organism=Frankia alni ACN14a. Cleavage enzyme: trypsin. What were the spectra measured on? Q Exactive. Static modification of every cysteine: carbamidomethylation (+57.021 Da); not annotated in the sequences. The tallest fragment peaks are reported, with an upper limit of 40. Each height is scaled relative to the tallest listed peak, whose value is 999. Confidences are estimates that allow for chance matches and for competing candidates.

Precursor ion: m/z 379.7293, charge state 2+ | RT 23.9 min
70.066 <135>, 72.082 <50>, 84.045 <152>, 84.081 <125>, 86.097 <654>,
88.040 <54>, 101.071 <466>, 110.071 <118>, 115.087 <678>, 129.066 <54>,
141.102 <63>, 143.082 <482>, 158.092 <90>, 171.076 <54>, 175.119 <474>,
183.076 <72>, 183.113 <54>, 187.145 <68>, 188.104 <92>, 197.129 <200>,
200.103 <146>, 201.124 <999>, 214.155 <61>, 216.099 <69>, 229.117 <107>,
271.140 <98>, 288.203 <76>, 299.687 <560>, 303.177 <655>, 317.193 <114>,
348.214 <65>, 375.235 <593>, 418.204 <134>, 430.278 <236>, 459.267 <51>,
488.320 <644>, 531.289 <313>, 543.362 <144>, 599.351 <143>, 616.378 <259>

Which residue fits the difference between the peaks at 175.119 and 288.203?
The difference is 113.084, which corresponds to leucine or isoleucine (L/I), residue mass 113.084.

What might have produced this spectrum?
1) AAQISLR (confident)

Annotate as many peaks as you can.
| m/z | ion |
|---|---|
| 175.119 | y1 |
| 288.203 | y2 |
| 375.235 | y3 |
| 488.320 | y4 |
| 616.378 | y5 |
| 143.082 | b2 |
| 271.140 | b3 |
| 158.092 | y1-NH3 |
| 599.351 | y5-NH3 |
| 299.687 | y5-H2O^2 |
| 115.087 | a2 |
| 183.113 | internal IS-H2O |
| 200.103 | internal AQ |
| 201.124 | internal IS |
| 84.045 | Q-NH3 immonium |
| 86.097 | L/I immonium |
| 101.071 | Q immonium |

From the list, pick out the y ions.
y1, y2, y3, y4 and y5.

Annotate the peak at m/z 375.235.
m/z: 375.235 | Ion: y3 | Description: the last 3 residues (SLR), charge 1+

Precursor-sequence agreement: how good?
The computed m/z is 379.7296; the error is therefore -0.8 ppm.